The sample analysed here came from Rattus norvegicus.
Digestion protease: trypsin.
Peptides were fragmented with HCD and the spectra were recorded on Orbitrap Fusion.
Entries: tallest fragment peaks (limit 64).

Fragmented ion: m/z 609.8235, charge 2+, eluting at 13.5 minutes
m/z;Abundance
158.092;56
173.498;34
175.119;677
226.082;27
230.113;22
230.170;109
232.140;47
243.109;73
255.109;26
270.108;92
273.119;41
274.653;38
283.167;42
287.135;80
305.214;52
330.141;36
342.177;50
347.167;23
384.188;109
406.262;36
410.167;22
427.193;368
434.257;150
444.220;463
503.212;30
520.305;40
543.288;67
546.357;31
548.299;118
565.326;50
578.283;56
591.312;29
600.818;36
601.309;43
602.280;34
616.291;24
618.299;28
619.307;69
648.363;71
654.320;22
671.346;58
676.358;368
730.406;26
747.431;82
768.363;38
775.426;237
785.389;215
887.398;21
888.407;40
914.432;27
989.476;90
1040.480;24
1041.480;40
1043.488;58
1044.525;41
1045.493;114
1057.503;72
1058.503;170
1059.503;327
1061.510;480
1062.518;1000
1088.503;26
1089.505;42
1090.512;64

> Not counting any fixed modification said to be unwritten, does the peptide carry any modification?
Yes. To be listed: a TMTpro tag on the N-terminus.

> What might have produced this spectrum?
(tmtpro)-ENQVPGDR (confidence 0.99)

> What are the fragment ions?
- y(1)-NH3, 158.092
- y(1), 175.119
- int(NQ), 243.109
- int(PGD), 270.108
- y(2)-NH3, 273.119
- intact tag, 305.214
- y(3)-NH3, 330.141
- int(NQV), 342.177
- y(3), 347.167
- a(1), 406.262
- y(4)-NH3, 427.193
- b(1), 434.257
- y(4), 444.220
- a(2), 520.305
- y(5), 543.288
- b(2), 548.299
- parent-H2O^2, 600.818
- parent-NH3^2, 601.309
- a(3), 648.363
- y(6)-NH3, 654.320
- y(6), 671.346
- b(3), 676.358
- a(4), 747.431
- y(7)-NH3, 768.363
- b(4), 775.426
- y(7), 785.389
- b(7), 1044.525

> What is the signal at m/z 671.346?
The ion observed at m/z 671.346 is y(6). It represents the last 6 residues (QVPGDR), charge 1+.